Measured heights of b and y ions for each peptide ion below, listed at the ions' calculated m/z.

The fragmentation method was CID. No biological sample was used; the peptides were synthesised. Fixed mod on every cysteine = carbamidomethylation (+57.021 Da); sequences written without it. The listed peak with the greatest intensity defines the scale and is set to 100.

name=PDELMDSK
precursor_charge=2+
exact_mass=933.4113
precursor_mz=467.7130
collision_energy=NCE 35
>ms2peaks
ion 147.113: 4 "y1"
ion 213.087: 18 "b2"
ion 234.145: 80 "y2"
ion 240.610: 1 "y4 2+"
ion 297.152: 2 "y5 2+"
ion 342.130: 17 "b3"
ion 349.172: 7 "y3"
ion 419.187: 3 "y7 2+"
ion 455.214: 18 "b4"
ion 480.212: 16 "y4"
ion 586.254: 8 "b5"
ion 593.296: 16 "y5"
ion 701.281: 100 "b6"
ion 722.339: 38 "y6"
ion 788.313: 5 "b7"
ion 837.366: 26 "y7"

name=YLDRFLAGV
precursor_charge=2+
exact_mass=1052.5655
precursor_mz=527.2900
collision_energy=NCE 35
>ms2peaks
ion 175.108: 29 "y2"
ion 246.145: 28 "y3"
ion 277.155: 17 "b2"
ion 331.703: 1 "y6 2+"
ion 359.229: 5 "y4"
ion 392.182: 6 "b3"
ion 404.721: 2 "b6 2+"
ion 440.240: 9 "b7 2+"
ion 445.758: 3 "y8 2+"
ion 468.751: 46 "b8 2+"
ion 506.297: 6 "y5"
ion 548.283: 8 "b4"
ion 662.398: 9 "y6"
ion 695.351: 9 "b5"
ion 777.425: 67 "y7"
ion 808.435: 83 "b6"
ion 879.472: 100 "b7"
ion 890.509: 4 "y8"
ion 936.494: 24 "b8"

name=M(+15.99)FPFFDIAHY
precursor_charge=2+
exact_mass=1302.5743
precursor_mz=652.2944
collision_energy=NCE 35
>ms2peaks
ion 295.111: 23 "b2"
ion 319.140: 4 "y2"
ion 390.177: 2 "y3"
ion 392.164: 3 "b3"
ion 503.261: 5 "y4"
ion 505.243: 18 "y8 2+"
ion 539.232: 7 "b4"
ion 561.758: 19 "b9 2+"
ion 578.777: 1 "y9 2+"
ion 618.288: 6 "y5"
ion 686.301: 3 "b5"
ion 765.357: 7 "y6"
ion 801.328: 3 "b6"
ion 912.425: 4 "y7"
ion 914.412: 2 "b7"
ion 985.449: 2 "b8"
ion 1009.478: 100 "y8"
ion 1122.508: 2 "b9"

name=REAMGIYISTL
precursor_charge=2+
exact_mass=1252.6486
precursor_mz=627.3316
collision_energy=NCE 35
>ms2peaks
ion 233.150: 17 "y2"
ion 320.182: 27 "y3"
ion 411.202: 10 "b7 2+"
ion 433.266: 10 "y4"
ion 467.744: 47 "b8 2+"
ion 488.229: 13 "b4"
ion 511.260: 10 "b9 2+"
ion 545.250: 3 "b5"
ion 561.784: 20 "b10 2+"
ion 596.329: 73 "y5"
ion 658.334: 100 "b6"
ion 821.397: 50 "b7"
ion 897.475: 3 "y8"
ion 934.482: 93 "b8"
ion 1021.514: 37 "b9"
ion 1122.561: 3 "b10"

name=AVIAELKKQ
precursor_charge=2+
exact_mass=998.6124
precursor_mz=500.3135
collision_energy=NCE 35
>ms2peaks
ion 147.076: 3 "y1"
ion 171.113: 12 "b2"
ion 275.171: 6 "y2"
ion 284.197: 11 "b3"
ion 323.200: 2 "y5 2+"
ion 355.234: 6 "b4"
ion 358.719: 9 "y6 2+"
ion 403.266: 8 "y3"
ion 415.261: 100 "y7 2+"
ion 427.279: 6 "b8 2+"
ion 464.795: 10 "y8 2+"
ion 484.277: 15 "b5"
ion 516.350: 11 "y4"
ion 597.361: 9 "b6"
ion 645.393: 21 "y5"
ion 716.430: 39 "y6"
ion 725.456: 3 "b7"
ion 829.514: 20 "y7"
ion 853.551: 24 "b8"

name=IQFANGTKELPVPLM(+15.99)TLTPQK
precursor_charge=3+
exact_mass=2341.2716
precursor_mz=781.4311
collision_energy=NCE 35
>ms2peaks
ion 242.150: 4 "b2"
ion 344.205: 1 "y6 2+"
ion 372.224: 16 "y3"
ion 389.218: 6 "b3"
ion 417.723: 3 "y7 2+"
ion 460.255: 3 "b4"
ion 473.272: 35 "y4"
ion 474.265: 9 "y8 2+"
ion 495.256: 5 "b9 2+"
ion 522.792: 100 "y9 2+"
ion 551.798: 12 "b10 2+"
ion 572.326: 4 "y10 2+"
ion 574.298: 5 "b5"
ion 586.356: 8 "y5"
ion 600.325: 19 "b11 2+"
ion 620.852: 49 "y11 2+"
ion 631.320: 4 "b6"
ion 649.859: 54 "b12 2+"
ion 677.394: 7 "y12 2+"
ion 687.404: 11 "y6"
ion 698.385: 7 "b13 2+"
ion 732.367: 6 "b7"
ion 741.915: 5 "y13 2+"
ion 754.927: 13 "b14 2+"
ion 805.963: 7 "y14 2+"
ion 828.445: 6 "b15 2+"
ion 834.439: 14 "y7"
ion 856.487: 3 "y15 2+"
ion 860.462: 4 "b8"
ion 878.969: 8 "b16 2+"
ion 884.997: 10 "y16 2+"
ion 935.511: 74 "b17 2+"
ion 942.019: 8 "y17 2+"
ion 947.523: 8 "y8"
ion 977.538: 24 "y18 2+"
ion 986.035: 41 "b18 2+"
ion 989.505: 10 "b9"
ion 1034.561: 7 "b19 2+"
ion 1044.576: 84 "y9"
ion 1051.072: 80 "y19 2+"
ion 1098.590: 14 "b20 2+"
ion 1102.589: 36 "b10"
ion 1115.101: 3 "y20 2+"
ion 1143.644: 7 "y10"
ion 1240.697: 27 "y11"
ion 1298.710: 42 "b12"

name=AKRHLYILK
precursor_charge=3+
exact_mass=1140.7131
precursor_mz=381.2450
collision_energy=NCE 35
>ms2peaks
ion 147.113: 14 "y1"
ion 187.144: 2 "y3 2+"
ion 200.139: 2 "b2"
ion 247.153: 13 "b4 2+"
ion 260.197: 6 "y2"
ion 303.695: 24 "b5 2+"
ion 325.218: 9 "y5 2+"
ion 356.240: 100 "b3"
ion 373.281: 14 "y3"
ion 385.227: 5 "b6 2+"
ion 393.747: 10 "y6 2+"
ion 441.769: 48 "b7 2+"
ion 471.798: 15 "y7 2+"
ion 493.299: 11 "b4"
ion 498.311: 89 "b8 2+"
ion 536.344: 23 "y4"
ion 606.383: 3 "b5"
ion 649.428: 6 "y5"
ion 769.447: 3 "b6"
ion 882.531: 2 "b7"

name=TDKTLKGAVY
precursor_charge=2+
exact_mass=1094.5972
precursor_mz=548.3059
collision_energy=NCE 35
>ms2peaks
ion 182.081: 25 "y1"
ion 217.082: 11 "b2"
ion 281.150: 19 "y2"
ion 325.697: 2 "y6 2+"
ion 344.205: 2 "b6 2+"
ion 345.177: 14 "b3"
ion 372.716: 2 "b7 2+"
ion 376.221: 2 "y7 2+"
ion 408.235: 7 "b8 2+"
ion 409.208: 4 "y4"
ion 440.269: 100 "y8 2+"
ion 446.225: 17 "b4"
ion 457.769: 90 "b9 2+"
ion 497.782: 15 "y9 2+"
ion 537.303: 20 "y5"
ion 559.309: 40 "b5"
ion 650.387: 31 "y6"
ion 687.404: 29 "b6"
ion 744.425: 6 "b7"
ion 751.435: 68 "y7"
ion 815.462: 26 "b8"
ion 879.530: 14 "y8"
ion 914.531: 51 "b9"

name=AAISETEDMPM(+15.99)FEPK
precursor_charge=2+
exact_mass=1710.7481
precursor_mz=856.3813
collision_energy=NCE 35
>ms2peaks
ion 244.166: 4 "y2"
ion 343.198: 2 "b4"
ion 373.208: 6 "y3"
ion 472.240: 4 "b5"
ion 520.277: 5 "y4"
ion 573.288: 4 "b6"
ion 620.765: 2 "y10 2+"
ion 667.312: 4 "y5"
ion 685.286: 3 "y11 2+"
ion 702.330: 7 "b7"
ion 728.802: 11 "y12 2+"
ion 764.365: 100 "y6"
ion 785.344: 13 "y13 2+"
ion 817.357: 28 "b8"
ion 820.863: 2 "y14 2+"
ion 895.405: 27 "y7"
ion 948.398: 33 "b9"
ion 1010.432: 37 "y8"
ion 1045.451: 1 "b10"
ion 1139.475: 23 "y9"
ion 1192.486: 4 "b11"
ion 1240.522: 32 "y10"
ion 1339.554: 14 "b12"
ion 1369.565: 8 "y11"
ion 1456.597: 12 "y12"
ion 1468.597: 36 "b13"

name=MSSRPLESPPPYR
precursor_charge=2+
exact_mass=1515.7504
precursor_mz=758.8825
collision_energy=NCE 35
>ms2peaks
ion 338.182: 2 "y2"
ion 401.200: 2 "b7 2+"
ion 435.235: 3 "y3"
ion 444.716: 5 "b8 2+"
ion 462.213: 30 "b4"
ion 479.753: 1 "y8 2+"
ion 493.242: 5 "b9 2+"
ion 528.280: 3 "y9 2+"
ion 532.288: 10 "y4"
ion 541.769: 3 "b10 2+"
ion 559.266: 2 "b5"
ion 590.295: 2 "b11 2+"
ion 606.330: 2 "y10 2+"
ion 629.341: 54 "y5"
ion 649.846: 12 "y11 2+"
ion 672.350: 7 "b6"
ion 693.362: 5 "y12 2+"
ion 716.373: 81 "y6"
ion 801.392: 65 "b7"
ion 845.415: 10 "y7"
ion 888.424: 38 "b8"
ion 958.499: 5 "y8"
ion 985.477: 6 "b9"
ion 1055.552: 100 "y9"
ion 1082.530: 5 "b10"
ion 1342.646: 21 "b12"

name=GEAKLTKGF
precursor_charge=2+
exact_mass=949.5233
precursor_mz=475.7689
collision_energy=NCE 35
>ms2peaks
ion 166.086: 6 "y1"
ion 187.071: 9 "b2"
ion 223.108: 12 "y2"
ion 258.108: 3 "b3"
ion 300.671: 1 "b6 2+"
ion 347.218: 5 "y6 2+"
ion 351.203: 9 "y3"
ion 364.719: 2 "b7 2+"
ion 382.737: 100 "y7 2+"
ion 386.203: 3 "b4"
ion 393.229: 10 "b8 2+"
ion 447.258: 2 "y8 2+"
ion 452.250: 19 "y4"
ion 499.287: 9 "b5"
ion 565.334: 35 "y5"
ion 600.335: 10 "b6"
ion 693.429: 10 "y6"
ion 728.430: 13 "b7"
ion 764.466: 12 "y7"
ion 785.452: 3 "b8"

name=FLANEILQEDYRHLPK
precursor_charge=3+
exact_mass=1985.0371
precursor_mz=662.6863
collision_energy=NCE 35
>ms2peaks
ion 261.160: 6 "b2"
ion 332.197: 1 "b3"
ion 357.250: 3 "y3"
ion 407.240: 2 "y6 2+"
ion 529.275: 2 "y8 2+"
ion 575.282: 3 "b5"
ion 593.304: 4 "y9 2+"
ion 650.410: 9 "y5"
ion 706.388: 12 "y11 2+"
ion 770.910: 6 "y12 2+"
ion 827.931: 17 "y13 2+"
ion 863.450: 100 "y14 2+"
ion 871.947: 1 "b14 2+"
ion 919.992: 7 "y15 2+"
ion 929.509: 1 "b8"

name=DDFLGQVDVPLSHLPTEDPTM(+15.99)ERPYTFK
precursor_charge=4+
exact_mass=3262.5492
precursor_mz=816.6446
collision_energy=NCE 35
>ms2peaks
ion 378.130: 17 "b3"
ion 491.214: 10 "b4"
ion 548.235: 7 "b5"
ion 676.294: 7 "b6"
ion 775.362: 13 "b7"
ion 830.405: 40 "y21 3+"
ion 864.401: 100 "y14 2+"
ion 920.943: 7 "y15 2+"
ion 957.116: 3 "b25 3+"
ion 989.457: 10 "b9"
ion 990.799: 10 "b26 3+"
ion 1011.839: 10 "y26 3+"
ion 1138.057: 10 "y19 2+"

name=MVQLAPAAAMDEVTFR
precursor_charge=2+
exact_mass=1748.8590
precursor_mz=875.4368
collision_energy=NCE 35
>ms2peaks
ion 359.175: 5 "b3"
ion 423.235: 2 "y3"
ion 472.259: 4 "b4"
ion 522.303: 1 "y4"
ion 543.296: 28 "b5"
ion 604.292: 1 "y11 2+"
ion 651.346: 1 "y5"
ion 711.386: 1 "b7"
ion 760.382: 6 "y14 2+"
ion 766.373: 3 "y6"
ion 782.423: 4 "b8"
ion 853.460: 3 "b9"
ion 897.413: 4 "y7"
ion 968.451: 8 "y8"
ion 984.501: 2 "b10"
ion 1039.488: 3 "y9"
ion 1110.525: 1 "y10"
ion 1207.578: 100 "y11"
ion 1278.615: 11 "y12"
ion 1327.638: 2 "b13"
ion 1391.699: 3 "y13"